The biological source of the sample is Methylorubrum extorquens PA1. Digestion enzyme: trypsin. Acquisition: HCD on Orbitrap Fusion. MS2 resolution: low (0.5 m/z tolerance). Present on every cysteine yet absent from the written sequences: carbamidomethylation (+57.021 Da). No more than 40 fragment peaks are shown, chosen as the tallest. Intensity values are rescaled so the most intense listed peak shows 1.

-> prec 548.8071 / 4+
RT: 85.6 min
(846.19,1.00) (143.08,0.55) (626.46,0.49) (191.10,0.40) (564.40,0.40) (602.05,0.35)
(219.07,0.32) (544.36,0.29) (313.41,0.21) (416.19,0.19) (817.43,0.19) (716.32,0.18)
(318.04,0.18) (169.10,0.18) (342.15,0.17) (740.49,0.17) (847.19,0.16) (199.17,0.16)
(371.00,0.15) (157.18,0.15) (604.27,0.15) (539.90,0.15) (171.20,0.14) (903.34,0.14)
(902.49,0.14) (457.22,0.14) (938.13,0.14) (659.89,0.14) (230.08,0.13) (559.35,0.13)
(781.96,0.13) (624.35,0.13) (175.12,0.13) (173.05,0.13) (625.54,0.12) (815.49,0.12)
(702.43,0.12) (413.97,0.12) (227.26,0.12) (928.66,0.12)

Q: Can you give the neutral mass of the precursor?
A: 2191.199 Da, calculated as (m/z − 1.00728) × 4.

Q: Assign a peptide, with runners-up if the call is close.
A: SMVALGAMLAHEIKNPLAGIR (secure)

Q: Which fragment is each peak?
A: {"y16 2+": 846.19, "y6": 626.46, "a2": 191.10, "y16 3+": 564.40, "y17 3+": 602.05, "b2": 219.07, "prec-H2O 4+": 544.36, "y4": 416.19, "y15 2+": 817.43, "y13 2+": 716.32, "b3": 318.04, "y7": 740.49, "y1-H2O": 157.18, "y17 2+": 902.49, "y18 2+": 938.13, "y12 2+": 659.89, "b6": 559.35, "y14 2+": 781.96, "y11 2+": 624.35, "y1": 175.12}

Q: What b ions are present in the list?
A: b2, b3 and b6.